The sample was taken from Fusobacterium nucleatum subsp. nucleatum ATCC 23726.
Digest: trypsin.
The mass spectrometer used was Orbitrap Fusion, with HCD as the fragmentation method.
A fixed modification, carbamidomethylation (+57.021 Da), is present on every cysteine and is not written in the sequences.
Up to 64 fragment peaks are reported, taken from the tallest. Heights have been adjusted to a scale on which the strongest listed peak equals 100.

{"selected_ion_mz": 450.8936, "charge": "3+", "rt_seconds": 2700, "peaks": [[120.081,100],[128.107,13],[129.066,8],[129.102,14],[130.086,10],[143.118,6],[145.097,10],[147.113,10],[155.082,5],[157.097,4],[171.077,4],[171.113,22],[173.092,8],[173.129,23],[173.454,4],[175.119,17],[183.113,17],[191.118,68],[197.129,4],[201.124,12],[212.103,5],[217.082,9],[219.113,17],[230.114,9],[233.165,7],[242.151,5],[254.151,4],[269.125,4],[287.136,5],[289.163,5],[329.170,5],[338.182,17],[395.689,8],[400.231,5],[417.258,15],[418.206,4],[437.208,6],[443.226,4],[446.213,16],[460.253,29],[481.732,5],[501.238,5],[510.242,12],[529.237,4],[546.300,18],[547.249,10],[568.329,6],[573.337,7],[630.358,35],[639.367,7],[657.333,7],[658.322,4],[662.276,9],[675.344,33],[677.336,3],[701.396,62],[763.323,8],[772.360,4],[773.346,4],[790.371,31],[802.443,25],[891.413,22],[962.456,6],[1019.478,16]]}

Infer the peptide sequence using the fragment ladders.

At charge 3+, a precursor m/z of 450.8936 gives a neutral mass of 1349.659 Da.

y series | from C-terminus | start H2O + H+ (19.018):
y1 147.113: +128.095 = K
y3 417.258: +270.145 = tentatively N + R, order unknown
y4 546.300: +129.042 = E
y5 675.344: +129.044 = E
y6 790.371: +115.027 = D
y7 891.413: +101.042 = T
y8 962.456: +71.043 = A
y9 1019.478: +57.022 = G
From: last y ion; to: whole peptide (MH+); difference: 331.19 = an unresolved gap

Reading from the N-terminal end, the b series starts at a proton (1.007):
b2 219.113: +218.106 = tentatively A + F, order unknown
b? 460.253: +241.140 = tentatively L/I + Q, order unknown

b 219.113 plus y 1019.478 differs from the neutral mass plus two protons by 113.08 = L/I

Together the steps give <218.106>LGATDEE<270.145>K, with each open stretch written as its mass. Each L may be isoleucine.

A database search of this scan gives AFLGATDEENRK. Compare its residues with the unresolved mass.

218.106 Da is AF, whose residues add up to 218.106.
270.145 Da is NR, whose residues add up to 270.144.
The whole peptide comes to 1349.658 Da, against 1349.659 measured.

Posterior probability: 0.99
Identified fragments:
  147.113 y1
  417.258 y3
  546.300 y4
  675.344 y5
  790.371 y6
  395.689 y6++
  891.413 y7
  446.213 y7++
  962.456 y8
  481.732 y8++
  1019.478 y9
  510.242 y9++
  219.113 b2
  460.253 b5
  129.102 y1-H2O
  130.086 y1-NH3
  400.231 y3-NH3
  657.333 y5-H2O
  329.170 y5-H2O++
  772.360 y6-H2O
  773.346 y6-NH3
  437.208 y7-H2O++
  501.238 y9-H2O++
  658.322 b7-H2O
  191.118 a2
  129.066 internal GA
  143.118 internal LG-CO
  145.097 internal AT-CO
  155.082 internal AT-H2O
  171.113 internal LG
  173.092 internal AT
  212.103 internal GAT-H2O
  217.082 internal TD
  230.114 internal GAT
  242.151 internal LGA
  529.237 internal EENR
  120.081 Imm-F
Probably mixed in: VTAGIGVER, charge 2, m/z 451.26; its peaks: y1 175.119, b2 201.124, y5 573.337, y6 630.358, y7 701.396, y8 802.443